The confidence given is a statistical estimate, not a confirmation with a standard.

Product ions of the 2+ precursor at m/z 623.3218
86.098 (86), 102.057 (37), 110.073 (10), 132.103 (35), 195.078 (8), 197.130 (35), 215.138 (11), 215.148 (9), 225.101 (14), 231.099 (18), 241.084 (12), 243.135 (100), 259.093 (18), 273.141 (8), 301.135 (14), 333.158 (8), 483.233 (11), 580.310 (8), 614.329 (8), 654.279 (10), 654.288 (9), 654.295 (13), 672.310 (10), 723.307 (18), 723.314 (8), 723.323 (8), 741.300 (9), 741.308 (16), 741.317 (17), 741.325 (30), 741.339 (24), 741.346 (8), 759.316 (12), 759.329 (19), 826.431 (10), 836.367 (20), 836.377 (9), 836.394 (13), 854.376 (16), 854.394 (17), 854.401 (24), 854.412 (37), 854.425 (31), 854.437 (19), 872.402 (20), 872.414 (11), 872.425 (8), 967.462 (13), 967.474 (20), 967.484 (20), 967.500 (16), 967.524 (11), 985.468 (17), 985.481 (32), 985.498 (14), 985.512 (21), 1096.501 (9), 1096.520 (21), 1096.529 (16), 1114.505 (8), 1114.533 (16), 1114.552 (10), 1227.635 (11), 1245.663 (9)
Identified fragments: 132.103 [y1 +L], 259.093 [b2 +EE], 672.310 [b5 +LYH], 759.329 [b6 +S], 872.414 [b7 +L], 985.498 [b8 +L], 1114.533 [b9 +E], 243.135 [y2-H2O], 241.084 [b2-H2O], 654.288 [b5-H2O], 741.317 [b6-H2O], 854.401 [b7-H2O], 967.484 [b8-H2O], 1096.529 [b9-H2O], 102.057 [a1], 231.099 [a2], 225.101 [internal HS], 86.098 [Imm-L/I], 110.073 [Imm-H]
Potential peptides:
  EELYHSLLEL (99%)
Molecular formula: C57H88N12O19
Calculated mass: 1244.6289 Da
Precursor error: +0.1 ppm
Explained intensity: 42%
Backbone bonds with an ion: 6 of 9
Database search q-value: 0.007
Protein's organism: Homo sapiens
Observed mass: 1244.629 Da
Order not shown by the fragments: L3-H5

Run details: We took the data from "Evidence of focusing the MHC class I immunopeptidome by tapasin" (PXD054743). The sample analysed here came from Homo sapiens. Recorded for this sample: strain: LCL 721.220; material: B-lymphoblast cell line; genotype: HLA-B*44:05 W147A mutant with tapasin; extract: MHC class I immunoaffinity purified peptides, acid eluted; fraction: 4. No enzymatic digestion preceded the measurement of these peptides. The instrument was TripleTOF 5600.